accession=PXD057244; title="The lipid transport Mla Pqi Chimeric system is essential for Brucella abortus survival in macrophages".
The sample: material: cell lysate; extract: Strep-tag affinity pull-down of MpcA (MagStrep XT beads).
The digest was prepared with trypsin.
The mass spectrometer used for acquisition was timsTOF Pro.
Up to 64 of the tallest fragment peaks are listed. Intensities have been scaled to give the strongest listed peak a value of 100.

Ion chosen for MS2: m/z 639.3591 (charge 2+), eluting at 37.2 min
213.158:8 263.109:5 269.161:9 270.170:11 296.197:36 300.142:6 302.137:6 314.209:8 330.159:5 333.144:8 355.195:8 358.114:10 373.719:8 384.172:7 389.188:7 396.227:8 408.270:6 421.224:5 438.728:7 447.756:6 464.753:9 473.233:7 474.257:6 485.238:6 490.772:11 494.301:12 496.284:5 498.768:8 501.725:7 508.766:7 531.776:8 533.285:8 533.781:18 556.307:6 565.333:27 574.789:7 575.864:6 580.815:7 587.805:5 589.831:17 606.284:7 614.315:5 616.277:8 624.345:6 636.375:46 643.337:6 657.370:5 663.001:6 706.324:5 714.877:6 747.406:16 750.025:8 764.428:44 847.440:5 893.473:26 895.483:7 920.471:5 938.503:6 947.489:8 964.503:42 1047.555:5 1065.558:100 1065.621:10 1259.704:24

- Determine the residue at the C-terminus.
  Lysine (K)

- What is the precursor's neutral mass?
  Take the m/z, subtract 1.00728, multiply what remains by 2, and you get 1276.704 Da.

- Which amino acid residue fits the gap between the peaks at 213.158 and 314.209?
  The two peaks differ by 101.051; this matches threonine (T), residue mass 101.048.

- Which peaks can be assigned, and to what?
  * 213.158 = b2
* 296.197 = b3-18
* 302.137 = internal TAE
* 314.209 = b3
* 373.719 = y7-18^2+
* 438.728 = y8-17^2+
* 494.301 = y4
* 496.284 = b5-18
* 533.285 = y10^2+
* 565.333 = y5
* 580.815 = y11-18^2+
* 589.831 = y11^2+
* 624.345 = b6-18
* 636.375 = y6
* 747.406 = y7-17
* 764.428 = y7
* 893.473 = y8
* 947.489 = y9-17
* 964.503 = y9
* 1047.555 = y10-18
* 1065.558 = y10

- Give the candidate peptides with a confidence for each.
  VITAEQAASFIK
Conf.: 99%

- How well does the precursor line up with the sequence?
  m/z (calc) = 639.3586; error = +0.7 ppm.

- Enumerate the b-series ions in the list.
  b2 and b3.